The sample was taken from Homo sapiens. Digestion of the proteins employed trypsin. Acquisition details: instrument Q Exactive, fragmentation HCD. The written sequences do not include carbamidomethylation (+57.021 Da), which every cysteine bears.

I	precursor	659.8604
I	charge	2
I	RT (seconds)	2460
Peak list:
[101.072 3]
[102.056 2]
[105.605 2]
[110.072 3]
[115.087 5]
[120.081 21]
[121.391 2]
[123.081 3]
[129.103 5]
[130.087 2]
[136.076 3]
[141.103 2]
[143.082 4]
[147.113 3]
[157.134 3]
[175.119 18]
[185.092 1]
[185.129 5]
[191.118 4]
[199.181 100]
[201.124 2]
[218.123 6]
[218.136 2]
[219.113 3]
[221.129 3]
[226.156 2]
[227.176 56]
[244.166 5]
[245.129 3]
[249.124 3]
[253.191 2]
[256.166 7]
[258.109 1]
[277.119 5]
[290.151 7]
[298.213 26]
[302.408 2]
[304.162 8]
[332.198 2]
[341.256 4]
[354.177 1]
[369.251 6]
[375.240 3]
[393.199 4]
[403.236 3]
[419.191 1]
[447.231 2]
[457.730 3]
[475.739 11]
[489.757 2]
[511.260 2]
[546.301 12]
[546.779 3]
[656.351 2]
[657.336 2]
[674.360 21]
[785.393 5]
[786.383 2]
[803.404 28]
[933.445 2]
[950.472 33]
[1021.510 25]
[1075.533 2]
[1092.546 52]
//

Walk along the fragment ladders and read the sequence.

A precursor at m/z 659.8604 with charge 2+ means a neutral mass of 1317.706 Da.

y series, read from the C-terminus, beginning at water plus a proton (19.018):
y1 175.119: +156.101 = R
y2 304.162: +129.043 = E
y ion 546.301: +242.139 = possibly E + L/I, or K + N (order not shown)
y ion 674.360: +128.059 = Q
y ion 803.404: +129.044 = E
y ion 950.472: +147.068 = F
y ion 1021.510: +71.038 = A
y ion 1092.546: +71.036 = A
What remains between the final y ion and the whole peptide (MH+)? 226.17 = possibly L/I + L/I

b ladder (N-terminus first), start = proton (1.007):
b2 227.176: +226.169 = possibly L/I + L/I
b3 298.213: +71.037 = A
b4 369.251: +71.038 = A

What the steps support is [226.169 Da]AAFEQ[242.139 Da]ER; they leave the rest open.

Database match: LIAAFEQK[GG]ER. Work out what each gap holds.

226.169 Da is LI, whose residues add up to 226.168.
242.139 Da is K[GG], whose residues add up to 242.138.
Total: 1317.704 Da calculated, 1317.706 Da from the precursor.

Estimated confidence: confident, 99%
Identified fragments: immonium Q = 101.072, immonium E = 102.056, int. AA-CO = 115.087, immonium F = 120.081, int. AA = 143.082, int. IA-CO = 157.134, y1+ = 175.119, int. IA = 185.129, int. AF-CO = 191.118, a2+ = 199.181, int. AF = 219.113, b2+ = 227.176, int. FE-CO = 249.124, int. IAA = 256.166, int. EQ = 258.109, int. FE = 277.119, int. AAF = 290.151, b3+ = 298.213, y2+ = 304.162, a4+ = 341.256, b4+ = 369.251, y5-H2O++ = 393.199, int. IAAF = 403.236, int. AAFE = 419.191, y6++ = 475.739, y7++ = 511.260, y3+ = 546.301, y8++ = 546.779, y4-H2O+ = 656.351, y4-NH3+ = 657.336, y4+ = 674.360, y5-H2O+ = 785.393, y5-NH3+ = 786.383, y5+ = 803.404, y6-NH3+ = 933.445, y6+ = 950.472, y7+ = 1021.510, y8+ = 1092.546